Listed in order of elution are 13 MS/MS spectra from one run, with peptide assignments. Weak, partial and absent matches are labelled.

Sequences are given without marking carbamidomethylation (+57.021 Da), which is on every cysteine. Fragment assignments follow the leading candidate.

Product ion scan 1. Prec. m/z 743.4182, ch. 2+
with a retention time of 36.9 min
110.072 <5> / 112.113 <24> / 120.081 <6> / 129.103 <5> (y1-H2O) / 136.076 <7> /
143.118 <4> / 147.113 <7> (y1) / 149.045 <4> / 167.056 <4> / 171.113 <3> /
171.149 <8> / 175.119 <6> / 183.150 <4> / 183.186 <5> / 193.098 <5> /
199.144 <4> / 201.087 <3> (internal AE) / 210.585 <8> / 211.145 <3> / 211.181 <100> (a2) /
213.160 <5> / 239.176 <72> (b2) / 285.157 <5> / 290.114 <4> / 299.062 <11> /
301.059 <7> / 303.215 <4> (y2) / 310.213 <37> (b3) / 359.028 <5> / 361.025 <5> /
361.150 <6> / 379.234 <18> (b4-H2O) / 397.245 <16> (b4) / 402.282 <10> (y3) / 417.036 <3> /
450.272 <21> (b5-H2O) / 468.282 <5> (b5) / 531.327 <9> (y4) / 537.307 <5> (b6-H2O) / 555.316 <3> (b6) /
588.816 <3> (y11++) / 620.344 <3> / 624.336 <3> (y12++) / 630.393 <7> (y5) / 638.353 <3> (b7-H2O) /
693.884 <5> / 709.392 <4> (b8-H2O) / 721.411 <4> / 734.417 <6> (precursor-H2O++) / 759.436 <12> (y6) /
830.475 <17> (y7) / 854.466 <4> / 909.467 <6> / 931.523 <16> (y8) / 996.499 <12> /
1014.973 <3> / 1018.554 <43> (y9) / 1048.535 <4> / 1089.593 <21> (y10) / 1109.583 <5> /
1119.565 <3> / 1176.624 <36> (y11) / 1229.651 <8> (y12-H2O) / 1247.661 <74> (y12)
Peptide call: (+26.02)-VLASASTAEVEVRK [tentative]

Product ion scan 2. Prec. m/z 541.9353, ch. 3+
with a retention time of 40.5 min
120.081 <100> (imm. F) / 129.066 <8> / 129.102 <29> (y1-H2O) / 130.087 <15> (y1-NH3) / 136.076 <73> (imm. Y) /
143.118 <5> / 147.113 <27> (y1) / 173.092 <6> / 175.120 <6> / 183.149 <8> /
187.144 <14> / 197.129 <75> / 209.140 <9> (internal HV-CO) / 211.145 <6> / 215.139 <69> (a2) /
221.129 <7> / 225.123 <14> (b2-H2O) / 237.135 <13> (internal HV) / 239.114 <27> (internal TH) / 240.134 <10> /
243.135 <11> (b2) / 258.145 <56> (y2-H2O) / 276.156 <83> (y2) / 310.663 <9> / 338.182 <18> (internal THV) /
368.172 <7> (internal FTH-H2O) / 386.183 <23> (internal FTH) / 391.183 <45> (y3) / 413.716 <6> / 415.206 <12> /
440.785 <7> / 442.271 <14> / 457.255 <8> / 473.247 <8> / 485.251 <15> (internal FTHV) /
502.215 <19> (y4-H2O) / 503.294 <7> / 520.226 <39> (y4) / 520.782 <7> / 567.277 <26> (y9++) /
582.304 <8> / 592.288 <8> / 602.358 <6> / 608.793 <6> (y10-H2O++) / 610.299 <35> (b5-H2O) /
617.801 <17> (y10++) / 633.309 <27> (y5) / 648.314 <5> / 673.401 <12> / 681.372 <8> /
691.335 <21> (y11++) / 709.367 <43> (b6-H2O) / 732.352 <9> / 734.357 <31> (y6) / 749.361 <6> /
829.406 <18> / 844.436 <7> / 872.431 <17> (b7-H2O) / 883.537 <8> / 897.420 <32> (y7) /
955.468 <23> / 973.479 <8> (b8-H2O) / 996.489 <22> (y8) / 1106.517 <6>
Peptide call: ELFTHVYTLEN(+0.98)EK [confident]
Mods: deamidation on N11
Backbone bonds with an ion: 11 of 12

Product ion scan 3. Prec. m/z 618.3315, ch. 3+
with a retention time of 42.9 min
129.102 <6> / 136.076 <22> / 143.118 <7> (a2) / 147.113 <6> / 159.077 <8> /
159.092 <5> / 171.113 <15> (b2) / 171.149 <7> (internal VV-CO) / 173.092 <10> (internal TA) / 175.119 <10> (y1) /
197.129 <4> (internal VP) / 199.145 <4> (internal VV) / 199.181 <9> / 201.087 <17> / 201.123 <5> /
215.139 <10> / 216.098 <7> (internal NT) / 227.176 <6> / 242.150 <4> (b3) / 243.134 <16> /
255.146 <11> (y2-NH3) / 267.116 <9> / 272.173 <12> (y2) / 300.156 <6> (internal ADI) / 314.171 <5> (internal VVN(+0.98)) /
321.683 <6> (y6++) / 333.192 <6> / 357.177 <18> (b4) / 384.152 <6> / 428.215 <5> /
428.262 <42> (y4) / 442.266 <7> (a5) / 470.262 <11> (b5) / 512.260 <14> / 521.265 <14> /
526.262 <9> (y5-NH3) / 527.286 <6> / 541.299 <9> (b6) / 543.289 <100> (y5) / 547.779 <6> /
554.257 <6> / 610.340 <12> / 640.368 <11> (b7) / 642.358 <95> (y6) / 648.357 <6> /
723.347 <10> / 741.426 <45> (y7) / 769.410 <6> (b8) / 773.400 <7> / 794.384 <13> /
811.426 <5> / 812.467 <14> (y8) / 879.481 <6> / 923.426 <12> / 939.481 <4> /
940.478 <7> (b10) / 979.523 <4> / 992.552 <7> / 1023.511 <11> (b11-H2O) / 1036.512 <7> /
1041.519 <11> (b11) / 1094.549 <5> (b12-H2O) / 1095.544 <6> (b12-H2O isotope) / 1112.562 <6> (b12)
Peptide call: LGADIAVEGNTAVVN(+0.98)GVPR [confident]
Mods: deamidation on N15
Backbone bonds with an ion: 15 of 18

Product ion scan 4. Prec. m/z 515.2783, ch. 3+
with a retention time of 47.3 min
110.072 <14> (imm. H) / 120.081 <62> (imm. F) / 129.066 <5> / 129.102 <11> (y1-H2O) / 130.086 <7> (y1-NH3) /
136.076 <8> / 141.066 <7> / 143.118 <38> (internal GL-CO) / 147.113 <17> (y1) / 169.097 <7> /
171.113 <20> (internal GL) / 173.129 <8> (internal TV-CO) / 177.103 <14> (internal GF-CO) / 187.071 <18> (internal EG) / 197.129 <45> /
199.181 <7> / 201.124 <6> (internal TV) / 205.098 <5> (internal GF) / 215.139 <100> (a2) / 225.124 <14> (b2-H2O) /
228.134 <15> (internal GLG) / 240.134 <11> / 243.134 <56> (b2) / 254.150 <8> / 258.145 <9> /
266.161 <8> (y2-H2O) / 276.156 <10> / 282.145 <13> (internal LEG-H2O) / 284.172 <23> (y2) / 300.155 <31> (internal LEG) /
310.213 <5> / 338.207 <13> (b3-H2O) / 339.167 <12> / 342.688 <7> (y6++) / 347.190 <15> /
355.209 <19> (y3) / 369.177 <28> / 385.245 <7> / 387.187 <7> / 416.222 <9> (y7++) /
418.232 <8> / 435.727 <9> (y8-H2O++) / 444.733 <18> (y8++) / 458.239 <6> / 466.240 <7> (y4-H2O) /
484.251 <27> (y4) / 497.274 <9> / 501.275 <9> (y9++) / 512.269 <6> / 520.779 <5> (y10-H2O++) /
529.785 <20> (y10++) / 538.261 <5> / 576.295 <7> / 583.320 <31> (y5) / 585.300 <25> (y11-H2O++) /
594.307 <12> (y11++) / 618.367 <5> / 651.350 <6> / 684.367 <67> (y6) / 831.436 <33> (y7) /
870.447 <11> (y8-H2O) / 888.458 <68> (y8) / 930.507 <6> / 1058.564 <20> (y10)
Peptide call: ELLEGLGFTVEAHK selected as M+1 [confident]
Mods: none
Backbone bonds with an ion: 12 of 13

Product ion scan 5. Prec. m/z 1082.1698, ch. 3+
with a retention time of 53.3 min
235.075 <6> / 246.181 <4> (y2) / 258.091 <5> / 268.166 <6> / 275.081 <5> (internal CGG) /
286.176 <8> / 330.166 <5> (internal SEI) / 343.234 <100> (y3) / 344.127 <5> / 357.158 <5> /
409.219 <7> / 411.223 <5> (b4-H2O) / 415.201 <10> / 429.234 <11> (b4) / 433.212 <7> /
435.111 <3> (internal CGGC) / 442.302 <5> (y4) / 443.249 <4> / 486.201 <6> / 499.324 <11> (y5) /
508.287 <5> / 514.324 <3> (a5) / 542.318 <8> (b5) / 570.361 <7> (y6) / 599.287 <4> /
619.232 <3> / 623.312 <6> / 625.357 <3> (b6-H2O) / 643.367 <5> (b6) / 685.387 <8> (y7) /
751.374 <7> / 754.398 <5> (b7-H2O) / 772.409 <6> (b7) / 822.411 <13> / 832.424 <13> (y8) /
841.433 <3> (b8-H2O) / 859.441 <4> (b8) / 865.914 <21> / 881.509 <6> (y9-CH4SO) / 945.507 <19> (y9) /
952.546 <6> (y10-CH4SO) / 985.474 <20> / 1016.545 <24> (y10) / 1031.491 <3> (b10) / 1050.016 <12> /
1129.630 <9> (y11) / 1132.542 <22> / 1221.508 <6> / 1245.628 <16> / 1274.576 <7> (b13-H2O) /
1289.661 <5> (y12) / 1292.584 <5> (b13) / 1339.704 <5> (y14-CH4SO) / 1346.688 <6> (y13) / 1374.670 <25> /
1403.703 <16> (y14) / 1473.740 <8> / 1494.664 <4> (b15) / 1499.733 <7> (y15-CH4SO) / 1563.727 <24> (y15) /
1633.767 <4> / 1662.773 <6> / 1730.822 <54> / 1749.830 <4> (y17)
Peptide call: LVSEITESN(+0.98)GSSSMASVCGGCLALM(+15.99)DAGVPVK selected as M+1 [fairly confident]
Mods: deamidation on N9 and oxidation on M25
Backbone bonds with an ion: 22 of 31

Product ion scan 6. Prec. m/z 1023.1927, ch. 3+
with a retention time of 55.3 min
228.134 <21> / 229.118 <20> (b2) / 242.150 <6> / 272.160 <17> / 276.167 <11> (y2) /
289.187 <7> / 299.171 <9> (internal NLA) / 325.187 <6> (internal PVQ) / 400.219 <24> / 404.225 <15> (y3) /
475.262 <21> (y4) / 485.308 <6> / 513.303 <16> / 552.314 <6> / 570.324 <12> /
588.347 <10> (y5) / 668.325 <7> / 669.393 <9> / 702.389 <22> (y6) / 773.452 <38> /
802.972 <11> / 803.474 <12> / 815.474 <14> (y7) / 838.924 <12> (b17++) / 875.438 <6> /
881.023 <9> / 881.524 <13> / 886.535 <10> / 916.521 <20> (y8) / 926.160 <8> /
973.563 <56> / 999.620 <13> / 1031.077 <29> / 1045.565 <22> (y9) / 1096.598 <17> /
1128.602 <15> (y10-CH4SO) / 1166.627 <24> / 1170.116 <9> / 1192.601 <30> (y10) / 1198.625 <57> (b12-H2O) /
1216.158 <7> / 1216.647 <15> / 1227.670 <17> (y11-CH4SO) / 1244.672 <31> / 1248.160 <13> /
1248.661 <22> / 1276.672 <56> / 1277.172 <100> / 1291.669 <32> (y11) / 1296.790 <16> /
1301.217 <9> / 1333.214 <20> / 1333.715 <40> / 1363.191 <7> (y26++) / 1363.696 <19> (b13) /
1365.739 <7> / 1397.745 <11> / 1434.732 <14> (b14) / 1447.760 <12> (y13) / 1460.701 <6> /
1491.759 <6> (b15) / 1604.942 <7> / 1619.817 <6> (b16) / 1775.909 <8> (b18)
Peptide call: EVLPVQVHGDAAFAGQGVVM(+15.99)ETLNLAQTR selected as M+1 [confident]
Mods: oxidation on M20
Backbone bonds with an ion: 17 of 28

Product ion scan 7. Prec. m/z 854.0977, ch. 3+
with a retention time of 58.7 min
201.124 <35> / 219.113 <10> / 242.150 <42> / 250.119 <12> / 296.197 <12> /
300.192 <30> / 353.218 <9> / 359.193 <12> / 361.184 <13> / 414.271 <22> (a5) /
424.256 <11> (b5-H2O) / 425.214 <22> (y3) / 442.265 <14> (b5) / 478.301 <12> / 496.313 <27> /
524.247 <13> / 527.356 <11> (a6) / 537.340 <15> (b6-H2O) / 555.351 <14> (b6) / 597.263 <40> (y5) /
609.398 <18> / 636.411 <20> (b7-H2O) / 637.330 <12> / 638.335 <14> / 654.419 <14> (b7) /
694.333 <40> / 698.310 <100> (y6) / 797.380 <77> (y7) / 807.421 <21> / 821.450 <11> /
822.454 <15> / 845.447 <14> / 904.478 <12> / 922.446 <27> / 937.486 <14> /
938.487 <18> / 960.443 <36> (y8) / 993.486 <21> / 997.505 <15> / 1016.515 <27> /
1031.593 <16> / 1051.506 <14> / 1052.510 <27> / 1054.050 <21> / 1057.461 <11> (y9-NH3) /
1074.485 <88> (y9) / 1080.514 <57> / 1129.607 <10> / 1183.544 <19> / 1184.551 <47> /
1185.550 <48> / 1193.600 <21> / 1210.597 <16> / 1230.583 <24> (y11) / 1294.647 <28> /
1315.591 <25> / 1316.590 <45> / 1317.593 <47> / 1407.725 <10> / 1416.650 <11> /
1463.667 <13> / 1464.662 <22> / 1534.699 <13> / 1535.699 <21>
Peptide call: LGTGLLVTELM(+15.99)GQGVNYVTGDYSR selected as M+1 [fairly confident]
Mods: oxidation on M11
Backbone bonds with an ion: 10 of 23

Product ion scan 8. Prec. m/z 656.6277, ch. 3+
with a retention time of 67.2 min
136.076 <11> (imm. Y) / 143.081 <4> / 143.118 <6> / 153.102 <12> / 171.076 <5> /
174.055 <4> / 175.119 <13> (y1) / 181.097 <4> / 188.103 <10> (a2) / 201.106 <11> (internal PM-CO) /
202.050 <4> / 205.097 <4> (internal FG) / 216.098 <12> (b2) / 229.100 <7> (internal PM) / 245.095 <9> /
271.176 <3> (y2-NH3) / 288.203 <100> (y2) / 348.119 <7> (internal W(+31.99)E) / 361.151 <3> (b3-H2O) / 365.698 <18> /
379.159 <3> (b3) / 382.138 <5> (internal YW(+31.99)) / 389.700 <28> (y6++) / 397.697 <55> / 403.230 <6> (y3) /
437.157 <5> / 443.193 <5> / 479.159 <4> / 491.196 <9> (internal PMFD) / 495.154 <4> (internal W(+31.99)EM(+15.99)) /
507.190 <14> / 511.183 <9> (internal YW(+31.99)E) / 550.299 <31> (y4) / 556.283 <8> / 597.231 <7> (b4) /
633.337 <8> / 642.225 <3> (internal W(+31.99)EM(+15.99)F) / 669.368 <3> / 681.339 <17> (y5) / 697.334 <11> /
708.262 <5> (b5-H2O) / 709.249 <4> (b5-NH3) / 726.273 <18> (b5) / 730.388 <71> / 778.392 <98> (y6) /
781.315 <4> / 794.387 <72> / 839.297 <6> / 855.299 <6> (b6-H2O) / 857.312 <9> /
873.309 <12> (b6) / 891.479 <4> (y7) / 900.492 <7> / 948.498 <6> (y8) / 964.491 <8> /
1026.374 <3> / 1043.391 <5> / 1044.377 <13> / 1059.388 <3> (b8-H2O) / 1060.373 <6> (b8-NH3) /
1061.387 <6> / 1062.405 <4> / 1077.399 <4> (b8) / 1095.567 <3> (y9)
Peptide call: NTYW(+31.99)EM(+15.99)FGLPMFDLR [fairly confident]
Mods: dioxidation on W4 and oxidation on M6
Backbone bonds with an ion: 13 of 14

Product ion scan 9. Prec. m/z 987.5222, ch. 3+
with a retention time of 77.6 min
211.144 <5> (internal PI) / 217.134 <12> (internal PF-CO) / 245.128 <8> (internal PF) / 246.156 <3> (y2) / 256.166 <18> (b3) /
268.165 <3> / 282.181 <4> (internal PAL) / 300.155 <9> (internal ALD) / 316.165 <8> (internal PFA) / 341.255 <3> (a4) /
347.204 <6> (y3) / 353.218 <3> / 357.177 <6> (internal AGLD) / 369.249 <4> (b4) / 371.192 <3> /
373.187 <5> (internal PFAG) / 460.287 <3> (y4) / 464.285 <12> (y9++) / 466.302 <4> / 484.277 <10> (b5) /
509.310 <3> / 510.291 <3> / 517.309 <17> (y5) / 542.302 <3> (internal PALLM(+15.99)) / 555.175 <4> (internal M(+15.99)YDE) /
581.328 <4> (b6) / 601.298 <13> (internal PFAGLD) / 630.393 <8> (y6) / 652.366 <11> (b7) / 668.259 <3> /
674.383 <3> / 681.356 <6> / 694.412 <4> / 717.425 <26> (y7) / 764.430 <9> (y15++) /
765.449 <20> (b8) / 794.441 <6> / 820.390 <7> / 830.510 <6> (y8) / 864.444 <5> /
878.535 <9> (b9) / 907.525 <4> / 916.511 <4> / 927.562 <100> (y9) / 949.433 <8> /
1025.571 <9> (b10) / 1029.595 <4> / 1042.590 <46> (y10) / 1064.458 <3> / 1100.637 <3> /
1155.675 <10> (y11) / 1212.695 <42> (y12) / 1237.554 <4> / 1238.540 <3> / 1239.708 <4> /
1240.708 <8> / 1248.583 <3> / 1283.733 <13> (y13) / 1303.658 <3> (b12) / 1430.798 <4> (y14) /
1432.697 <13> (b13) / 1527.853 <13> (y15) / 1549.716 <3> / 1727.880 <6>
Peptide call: AIALDPALLM(+15.99)YDEPFAGLDPISLGLTAR selected as M+1 [confident]
Mods: oxidation on M10
Backbone bonds with an ion: 23 of 27

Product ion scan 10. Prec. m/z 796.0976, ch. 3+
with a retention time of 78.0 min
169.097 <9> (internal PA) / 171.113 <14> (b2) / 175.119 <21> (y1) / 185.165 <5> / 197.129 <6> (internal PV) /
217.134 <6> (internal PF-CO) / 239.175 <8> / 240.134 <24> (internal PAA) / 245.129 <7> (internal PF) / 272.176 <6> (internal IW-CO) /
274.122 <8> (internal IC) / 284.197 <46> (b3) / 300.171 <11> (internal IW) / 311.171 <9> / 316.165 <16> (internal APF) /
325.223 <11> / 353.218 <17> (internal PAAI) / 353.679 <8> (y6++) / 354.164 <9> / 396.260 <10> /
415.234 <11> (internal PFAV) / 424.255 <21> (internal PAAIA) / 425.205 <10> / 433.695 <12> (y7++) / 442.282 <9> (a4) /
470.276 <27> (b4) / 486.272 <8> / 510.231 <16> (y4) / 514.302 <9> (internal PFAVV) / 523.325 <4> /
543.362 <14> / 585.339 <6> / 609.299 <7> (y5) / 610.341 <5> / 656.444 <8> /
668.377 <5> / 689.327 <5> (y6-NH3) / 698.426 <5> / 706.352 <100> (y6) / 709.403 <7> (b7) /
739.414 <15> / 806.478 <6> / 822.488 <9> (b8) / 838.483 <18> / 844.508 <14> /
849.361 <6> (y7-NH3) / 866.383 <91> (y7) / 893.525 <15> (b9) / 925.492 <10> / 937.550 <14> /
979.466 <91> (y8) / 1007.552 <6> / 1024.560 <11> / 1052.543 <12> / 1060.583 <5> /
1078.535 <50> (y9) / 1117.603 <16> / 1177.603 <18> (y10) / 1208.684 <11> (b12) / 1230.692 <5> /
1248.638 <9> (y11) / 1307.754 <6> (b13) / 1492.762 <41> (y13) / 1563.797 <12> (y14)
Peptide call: GIIWPAAIAPFAVVICPVGYDR selected as M+1 [confident]
Mods: only the fixed ones
Backbone bonds with an ion: 15 of 21

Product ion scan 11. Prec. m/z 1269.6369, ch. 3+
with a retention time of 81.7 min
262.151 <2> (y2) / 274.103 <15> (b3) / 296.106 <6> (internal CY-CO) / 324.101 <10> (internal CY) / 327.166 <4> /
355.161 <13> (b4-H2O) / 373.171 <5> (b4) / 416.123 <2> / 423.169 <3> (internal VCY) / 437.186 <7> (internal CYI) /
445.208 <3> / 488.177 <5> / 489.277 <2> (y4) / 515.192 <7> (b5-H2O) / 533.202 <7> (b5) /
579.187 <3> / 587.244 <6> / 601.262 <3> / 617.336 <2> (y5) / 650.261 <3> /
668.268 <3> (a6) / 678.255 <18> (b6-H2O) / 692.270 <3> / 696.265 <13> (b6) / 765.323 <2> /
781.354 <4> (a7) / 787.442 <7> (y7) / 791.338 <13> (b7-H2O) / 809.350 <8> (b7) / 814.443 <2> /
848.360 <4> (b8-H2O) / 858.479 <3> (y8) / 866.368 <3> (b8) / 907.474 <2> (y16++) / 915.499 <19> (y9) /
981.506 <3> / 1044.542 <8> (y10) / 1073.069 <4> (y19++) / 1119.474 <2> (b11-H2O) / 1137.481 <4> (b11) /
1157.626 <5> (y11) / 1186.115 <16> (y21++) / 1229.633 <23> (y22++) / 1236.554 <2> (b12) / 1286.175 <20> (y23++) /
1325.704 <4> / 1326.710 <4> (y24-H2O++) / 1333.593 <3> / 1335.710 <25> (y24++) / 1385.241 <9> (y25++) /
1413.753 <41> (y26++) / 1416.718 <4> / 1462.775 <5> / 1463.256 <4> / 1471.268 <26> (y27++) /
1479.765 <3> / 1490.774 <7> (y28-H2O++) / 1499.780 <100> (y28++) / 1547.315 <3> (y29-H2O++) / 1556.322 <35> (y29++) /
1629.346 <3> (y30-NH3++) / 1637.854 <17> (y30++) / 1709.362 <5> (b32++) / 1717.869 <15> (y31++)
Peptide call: DGTVCYIGN(+0.98)GVVLSPEALFREIEELEGAGLQVQSR [confident]
Mods: deamidation on N9
Backbone bonds with an ion: 23 of 34

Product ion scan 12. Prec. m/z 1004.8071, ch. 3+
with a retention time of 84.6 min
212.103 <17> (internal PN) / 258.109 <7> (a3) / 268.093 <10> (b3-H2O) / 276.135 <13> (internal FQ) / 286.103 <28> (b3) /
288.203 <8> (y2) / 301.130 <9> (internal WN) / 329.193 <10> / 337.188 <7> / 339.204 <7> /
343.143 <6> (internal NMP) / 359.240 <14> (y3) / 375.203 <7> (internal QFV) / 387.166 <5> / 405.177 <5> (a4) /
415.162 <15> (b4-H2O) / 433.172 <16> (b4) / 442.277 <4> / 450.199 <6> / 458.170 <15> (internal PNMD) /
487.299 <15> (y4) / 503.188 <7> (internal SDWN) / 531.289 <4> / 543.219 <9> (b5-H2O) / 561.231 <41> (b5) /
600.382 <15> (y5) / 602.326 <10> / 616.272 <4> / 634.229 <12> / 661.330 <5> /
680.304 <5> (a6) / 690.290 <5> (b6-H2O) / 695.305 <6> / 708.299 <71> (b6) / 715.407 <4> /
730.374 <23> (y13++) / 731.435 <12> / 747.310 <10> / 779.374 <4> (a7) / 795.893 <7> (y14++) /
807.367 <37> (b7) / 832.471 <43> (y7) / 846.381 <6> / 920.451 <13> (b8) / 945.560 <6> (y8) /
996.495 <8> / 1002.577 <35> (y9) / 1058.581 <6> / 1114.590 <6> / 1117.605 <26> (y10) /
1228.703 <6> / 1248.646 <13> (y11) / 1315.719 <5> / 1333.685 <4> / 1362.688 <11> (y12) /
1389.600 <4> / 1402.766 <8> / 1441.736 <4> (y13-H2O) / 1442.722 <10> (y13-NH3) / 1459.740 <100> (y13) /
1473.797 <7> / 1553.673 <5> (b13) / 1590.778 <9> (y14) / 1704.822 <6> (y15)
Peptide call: (+26.02)-DGSFQFVISDWNMPNMDGLTMLQAIR [fairly confident]
Mods: an acetaldehyde adduct on the N-terminus
Backbone bonds with an ion: 19 of 25

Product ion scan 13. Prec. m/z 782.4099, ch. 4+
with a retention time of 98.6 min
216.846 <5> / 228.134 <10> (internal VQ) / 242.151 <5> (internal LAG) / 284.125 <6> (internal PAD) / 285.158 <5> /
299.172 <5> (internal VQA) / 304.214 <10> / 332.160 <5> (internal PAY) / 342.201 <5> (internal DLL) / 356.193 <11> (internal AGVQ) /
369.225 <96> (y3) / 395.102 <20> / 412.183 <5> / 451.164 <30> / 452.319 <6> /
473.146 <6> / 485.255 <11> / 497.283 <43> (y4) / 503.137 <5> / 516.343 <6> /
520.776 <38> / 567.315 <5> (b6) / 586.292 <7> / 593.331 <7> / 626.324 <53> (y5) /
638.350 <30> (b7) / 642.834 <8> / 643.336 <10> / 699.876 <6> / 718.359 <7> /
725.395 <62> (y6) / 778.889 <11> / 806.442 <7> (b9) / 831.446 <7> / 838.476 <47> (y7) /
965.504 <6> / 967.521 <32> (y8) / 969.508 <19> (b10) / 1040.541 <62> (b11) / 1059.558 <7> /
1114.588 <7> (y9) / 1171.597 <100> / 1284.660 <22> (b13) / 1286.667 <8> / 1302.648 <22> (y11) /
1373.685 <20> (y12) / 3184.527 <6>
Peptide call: GPADLLAPAYAMLLAGVQAMGFEIVEQPPR selected as M+1 [confident]
Mods: none
Backbone bonds with an ion: 15 of 29

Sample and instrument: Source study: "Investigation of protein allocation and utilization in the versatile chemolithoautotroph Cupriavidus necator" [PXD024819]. The sample is from Cupriavidus necator H16. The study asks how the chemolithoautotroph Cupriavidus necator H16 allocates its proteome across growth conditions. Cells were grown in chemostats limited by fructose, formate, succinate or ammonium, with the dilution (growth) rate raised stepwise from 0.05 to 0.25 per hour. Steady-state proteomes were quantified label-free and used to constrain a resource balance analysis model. Sample details: strain: H16 (DSM 428); genome: GCA_000009285.2; material: whole cells; setting: chemostat steady state; medium: minimal medium, ammonium limitation (fructose carbon source); dilution rate: 0.25 per hour. Cleavage enzyme: trypsin. Instrument = Q Exactive HF; fragmentation = HCD.